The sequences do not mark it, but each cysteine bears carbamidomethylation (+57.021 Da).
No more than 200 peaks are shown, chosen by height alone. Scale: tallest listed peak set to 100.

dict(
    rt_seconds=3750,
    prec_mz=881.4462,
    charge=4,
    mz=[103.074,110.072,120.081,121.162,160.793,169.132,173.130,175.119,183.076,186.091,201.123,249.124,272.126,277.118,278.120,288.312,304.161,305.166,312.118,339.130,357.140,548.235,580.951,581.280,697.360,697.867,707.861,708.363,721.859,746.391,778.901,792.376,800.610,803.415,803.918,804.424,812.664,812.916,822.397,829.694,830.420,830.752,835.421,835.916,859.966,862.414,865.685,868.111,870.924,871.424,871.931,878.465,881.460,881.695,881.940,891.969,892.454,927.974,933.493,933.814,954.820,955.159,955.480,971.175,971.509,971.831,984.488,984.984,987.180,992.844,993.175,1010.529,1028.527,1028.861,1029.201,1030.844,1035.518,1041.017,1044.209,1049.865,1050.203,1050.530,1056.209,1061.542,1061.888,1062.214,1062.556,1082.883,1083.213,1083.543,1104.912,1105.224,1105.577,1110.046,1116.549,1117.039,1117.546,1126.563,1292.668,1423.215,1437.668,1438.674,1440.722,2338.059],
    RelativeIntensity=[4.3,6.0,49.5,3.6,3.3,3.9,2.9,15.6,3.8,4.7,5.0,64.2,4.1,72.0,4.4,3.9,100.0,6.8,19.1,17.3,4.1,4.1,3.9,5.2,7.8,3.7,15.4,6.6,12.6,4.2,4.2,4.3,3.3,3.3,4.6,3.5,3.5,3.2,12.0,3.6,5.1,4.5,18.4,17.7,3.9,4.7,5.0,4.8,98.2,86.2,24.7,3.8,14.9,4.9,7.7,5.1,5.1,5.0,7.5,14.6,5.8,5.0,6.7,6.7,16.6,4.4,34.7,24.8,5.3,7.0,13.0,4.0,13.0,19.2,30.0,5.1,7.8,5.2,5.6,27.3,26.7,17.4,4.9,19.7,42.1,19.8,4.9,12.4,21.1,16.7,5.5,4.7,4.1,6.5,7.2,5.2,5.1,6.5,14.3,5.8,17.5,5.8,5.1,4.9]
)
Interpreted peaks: 110.07 = immonium H; 120.08 = immonium F; 175.12 = y1; 249.12 = a2; 272.13 = VGD internal; 277.12 = b2; 278.12 = b2+i; 304.16 = y2; 305.17 = y2+i; 548.24 = b5; 580.95 = y16^3; 581.28 = y16^3+i; 721.86 = b12^2; 822.40 = y15^2; 830.42 = y22^3; 830.75 = y22^3+i; 835.42 = b14^2; 835.92 = b14^2+i; 862.41 = y16-NH3^2; 868.11 = y23^3; 870.92 = y16^2; 871.42 = y16^2+i; 871.93 = y16^2+2i; 891.97 = b15^2; 954.82 = y25^3; 955.16 = y25^3+i; 984.49 = y18^2; 984.98 = y18^2+i; 1049.87 = y28^3; 1050.20 = y28^3+i; 1050.53 = y28^3+2i; 1082.88 = y29^3; 1083.21 = y29^3+i; 1083.54 = y29^3+2i; 1292.67 = y23-H2O^2; 1423.22 = y25-NH3^2
Top candidate: FEVGDIM[Oxidation]LIRDHINLPGFSGQNPLRGPNDER
Match confidence: very high
Molecular formula: C153H240N46O48S | Calculated monoisotopic mass: 3521.7474 Da | Backbone bonds with an ion: 13 of 30 | Taxon: Homo sapiens | Order not shown by the fragments: F1-E2, G4-D5, M7-L8, R10-H12, G17-D29

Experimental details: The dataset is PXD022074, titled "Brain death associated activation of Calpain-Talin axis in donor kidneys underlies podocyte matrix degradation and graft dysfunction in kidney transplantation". The sample was obtained from Homo sapiens. Conditions of this sample: run type: fraction series; material: kidney cortex biopsy, pooled; fraction: gel slice 17. The proteins had been digested by trypsin. Spectrometer: Q Exactive HF.